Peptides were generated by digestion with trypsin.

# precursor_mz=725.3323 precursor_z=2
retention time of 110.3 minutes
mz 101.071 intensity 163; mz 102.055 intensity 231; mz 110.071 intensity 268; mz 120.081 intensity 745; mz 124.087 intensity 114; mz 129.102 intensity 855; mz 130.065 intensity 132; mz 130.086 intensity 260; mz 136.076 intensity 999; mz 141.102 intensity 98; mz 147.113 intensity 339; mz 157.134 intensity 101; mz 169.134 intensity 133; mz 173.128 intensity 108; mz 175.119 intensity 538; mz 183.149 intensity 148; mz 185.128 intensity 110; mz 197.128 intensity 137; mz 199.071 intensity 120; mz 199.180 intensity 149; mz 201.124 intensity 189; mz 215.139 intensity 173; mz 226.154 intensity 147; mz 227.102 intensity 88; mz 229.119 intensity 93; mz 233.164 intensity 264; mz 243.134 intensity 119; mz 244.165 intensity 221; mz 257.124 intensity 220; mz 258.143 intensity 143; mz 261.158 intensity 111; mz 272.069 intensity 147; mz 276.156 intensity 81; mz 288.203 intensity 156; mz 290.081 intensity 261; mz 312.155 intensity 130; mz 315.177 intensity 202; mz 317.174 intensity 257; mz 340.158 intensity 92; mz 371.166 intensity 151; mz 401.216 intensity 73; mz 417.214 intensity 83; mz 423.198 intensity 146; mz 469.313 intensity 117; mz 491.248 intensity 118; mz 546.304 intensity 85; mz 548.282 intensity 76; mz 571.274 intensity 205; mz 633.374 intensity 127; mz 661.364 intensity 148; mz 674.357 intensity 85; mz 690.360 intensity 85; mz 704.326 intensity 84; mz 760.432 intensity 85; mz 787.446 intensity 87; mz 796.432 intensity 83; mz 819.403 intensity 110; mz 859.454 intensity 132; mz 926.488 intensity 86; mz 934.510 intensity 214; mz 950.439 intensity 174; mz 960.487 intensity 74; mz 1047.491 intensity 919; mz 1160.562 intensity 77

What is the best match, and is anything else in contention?
EC(cam)LPMEC(cam)IEIR, probability 99%

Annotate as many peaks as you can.
102.055 [a1+]; 175.119 [y1+]; 272.069 [b2-H2O+]; 288.203 [y2+]; 290.081 [b2+]; 690.360 [y5+]; 819.403 [y6+]; 950.439 [y7+]; 1047.491 [y8+]

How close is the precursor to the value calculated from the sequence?
m/z (calc) = 725.3304; error = +2.7 ppm.